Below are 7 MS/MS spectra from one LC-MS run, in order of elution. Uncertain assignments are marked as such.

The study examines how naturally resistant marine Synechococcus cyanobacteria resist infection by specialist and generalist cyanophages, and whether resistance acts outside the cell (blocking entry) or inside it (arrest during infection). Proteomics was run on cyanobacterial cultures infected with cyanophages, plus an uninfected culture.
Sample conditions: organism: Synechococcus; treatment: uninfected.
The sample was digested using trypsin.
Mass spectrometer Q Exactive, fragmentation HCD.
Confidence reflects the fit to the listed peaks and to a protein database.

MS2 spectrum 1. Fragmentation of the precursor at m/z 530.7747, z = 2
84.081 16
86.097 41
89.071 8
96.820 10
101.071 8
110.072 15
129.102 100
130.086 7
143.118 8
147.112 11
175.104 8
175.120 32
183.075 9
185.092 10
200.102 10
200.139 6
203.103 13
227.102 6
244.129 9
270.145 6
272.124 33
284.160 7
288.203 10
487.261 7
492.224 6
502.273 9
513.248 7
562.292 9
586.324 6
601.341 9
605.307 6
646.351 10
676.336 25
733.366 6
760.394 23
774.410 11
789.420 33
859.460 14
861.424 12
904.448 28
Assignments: 175.120: y1 +R | 562.292: y5 | 676.336: y6 +N | 789.420: y7 +L | 904.448: y8 +D | 272.124: b2 +[Carbamidomethyl]-VD | 129.102: a1 | 244.129: a2 | 86.097: L/I immonium
Assignment: [Carbamidomethyl]-VDLNNSSVR
ID confidence: 85%
Other possibilities: none of these - 15%
Modified residues: carbamidomethylation on the N-terminus | Molecular formula: C42H73N15O17 | Share of listed intensity explained: 51% | Residues whose order the peaks leave open: N5-V8

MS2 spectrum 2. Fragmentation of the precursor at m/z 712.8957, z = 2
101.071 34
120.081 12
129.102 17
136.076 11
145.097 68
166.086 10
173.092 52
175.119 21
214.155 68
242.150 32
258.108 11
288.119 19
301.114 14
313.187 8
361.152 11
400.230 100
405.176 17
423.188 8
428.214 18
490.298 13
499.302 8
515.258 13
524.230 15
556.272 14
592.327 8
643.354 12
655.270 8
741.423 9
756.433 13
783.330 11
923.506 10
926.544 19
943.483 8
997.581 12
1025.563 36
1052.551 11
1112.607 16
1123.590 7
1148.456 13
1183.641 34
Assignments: 175.119: y1 +R | 400.230: y3 +PQ | 515.258: y4 +D | 643.354: y5 +K | 756.433: y6 +L | 926.544: y8 +GL | 997.581: y9 +A | 1112.607: y10 +D | 1183.641: y11 +A | 592.327: y11++ | 242.150: b2 +[Carbamidomethyl]-AL | 313.187: b3 +A | 428.214: b4 +D | 556.272: b6 +AG | 1025.563: b10 | 101.071: a1 | 214.155: a2 | 258.108: internal ADA
Assignment: [Carbamidomethyl]-ALADAGLLKDPQR
ID confidence: 70%
Other possibilities: none of these - 30%

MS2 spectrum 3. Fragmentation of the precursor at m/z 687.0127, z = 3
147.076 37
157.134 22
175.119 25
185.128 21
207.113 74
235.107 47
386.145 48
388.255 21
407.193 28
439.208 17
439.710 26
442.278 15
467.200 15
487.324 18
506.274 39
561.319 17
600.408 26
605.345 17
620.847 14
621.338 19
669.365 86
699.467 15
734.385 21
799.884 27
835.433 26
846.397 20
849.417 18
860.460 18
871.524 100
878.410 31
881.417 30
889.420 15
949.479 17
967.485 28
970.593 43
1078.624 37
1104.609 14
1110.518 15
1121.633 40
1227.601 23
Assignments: 175.119: y1 +R | 506.274: y4 +PSF | 605.345: y5 +V | 734.385: y6 +E | 835.433: y7 +T | 621.338: b6 | 1110.518: b12
Assignment: HVDGVIGNSSSGLTEVPSFR selected as M+1
ID confidence: 90%
Modified residues: none | Molecular formula: C88H140N26O31 | Share of listed intensity explained: 14% | Residues whose order the peaks leave open: H1-I6, G7-G12, P17-F19

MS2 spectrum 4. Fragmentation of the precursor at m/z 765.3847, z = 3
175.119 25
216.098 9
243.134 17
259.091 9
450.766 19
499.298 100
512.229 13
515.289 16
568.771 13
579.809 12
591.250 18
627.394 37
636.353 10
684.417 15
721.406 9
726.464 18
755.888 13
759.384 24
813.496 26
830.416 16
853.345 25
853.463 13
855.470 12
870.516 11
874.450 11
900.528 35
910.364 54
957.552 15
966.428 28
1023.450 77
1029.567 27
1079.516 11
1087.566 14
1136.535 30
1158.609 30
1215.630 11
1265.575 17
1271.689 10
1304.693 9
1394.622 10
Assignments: 175.119: y1 +R | 499.298: y4 +PVQ | 627.394: y5 +K | 726.464: y6 +V | 813.496: y7 +S | 900.528: y8 +S | 450.766: y8++ | 1029.567: y9 +E | 515.289: y9++ | 1158.609: y10 +E | 579.809: y10++ | 1271.689: y11 +L | 636.353: y11++ | 721.406: y13++ +GL | 591.250: b4 | 853.345: b6 +FD | 910.364: b7 +G | 1023.450: b8 +L | 512.229: b8++ | 1136.535: b9 +L | 568.771: b9++ | 1265.575: b10 +E | 1394.622: b11 +E | 759.384: precursor-H2O+++ | 243.134: internal LE | 259.091: internal EE
Assignment: [Carbamidomethyl]-RFDDFDGLLEESSVKPVQR
ID confidence: 35%
Other possibilities: RFDD[Carbamidomethyl]FDGLLEESSVKPVQR - 15%; RFD[Carbamidomethyl]DFDGLLEESSVKPVQR - 15%; none of these - 35%
Too few site-determining ions to place the modification firmly.

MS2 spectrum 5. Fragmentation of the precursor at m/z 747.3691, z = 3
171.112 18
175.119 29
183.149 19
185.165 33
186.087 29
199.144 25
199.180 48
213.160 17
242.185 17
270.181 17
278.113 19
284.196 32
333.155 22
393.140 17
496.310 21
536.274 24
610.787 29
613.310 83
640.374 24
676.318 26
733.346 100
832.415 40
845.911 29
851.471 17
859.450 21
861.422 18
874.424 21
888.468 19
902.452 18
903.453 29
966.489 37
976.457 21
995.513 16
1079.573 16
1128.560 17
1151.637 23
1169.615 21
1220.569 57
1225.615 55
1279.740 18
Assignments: 175.119: y1 +R | 861.422: y7 | 976.457: y8 +D | 1220.569: y10 +PF | 610.787: y10++ | 676.318: y11++ +M | 171.112: b2 +IG | 284.196: b3 +L | 270.181: internal GLV | 393.140: internal NYD
Assignment: IGLVINYDMPFDSEAYVHR selected as M+1
ID confidence: 90%
Modified residues: none | Molecular formula: C102H151N25O30S | Share of listed intensity explained: 23% | Residues whose order the peaks leave open: I1-G2, V4-D8, P10-F11, S13-H18

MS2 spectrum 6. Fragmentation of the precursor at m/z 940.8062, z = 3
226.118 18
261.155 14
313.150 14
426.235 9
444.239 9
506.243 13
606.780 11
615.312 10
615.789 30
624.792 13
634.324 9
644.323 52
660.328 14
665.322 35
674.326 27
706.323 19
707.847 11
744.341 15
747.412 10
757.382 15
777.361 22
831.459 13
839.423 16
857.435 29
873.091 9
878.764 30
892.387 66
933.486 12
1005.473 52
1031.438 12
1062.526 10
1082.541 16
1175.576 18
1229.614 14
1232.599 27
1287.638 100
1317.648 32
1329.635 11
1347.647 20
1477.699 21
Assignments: 261.155: y2 +NK | 933.486: y7 | 1062.526: y8 +E | 1287.638: y10 +PQ | 644.323: y10++ | 1317.648: y23++ | 878.764: y23+++ | 634.324: b6 | 747.412: b7 +L | 707.847: b14-H2O++ | 757.382: b15-H2O++ | 313.150: internal PNT | 426.235: internal IPNT
Assignment: AIPNTHLVMHGSSSVPQEWLEMINK selected as M+2
ID confidence: 90%
Modified residues: none | Molecular formula: C124H196N34O37S2 | Share of listed intensity explained: 36% | Residues whose order the peaks leave open: A1-I2, P3-H6, V8-V15, P16-Q17, W19-I23, N24-K25

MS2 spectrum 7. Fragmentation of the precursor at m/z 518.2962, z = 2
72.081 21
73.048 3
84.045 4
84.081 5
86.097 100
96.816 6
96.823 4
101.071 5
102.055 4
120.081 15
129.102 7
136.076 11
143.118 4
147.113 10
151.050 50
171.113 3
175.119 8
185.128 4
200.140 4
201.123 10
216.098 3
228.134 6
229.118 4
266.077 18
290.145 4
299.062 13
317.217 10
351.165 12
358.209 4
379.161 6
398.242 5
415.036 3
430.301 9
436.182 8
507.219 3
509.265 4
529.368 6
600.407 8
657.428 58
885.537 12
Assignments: -
Assignment: no confident match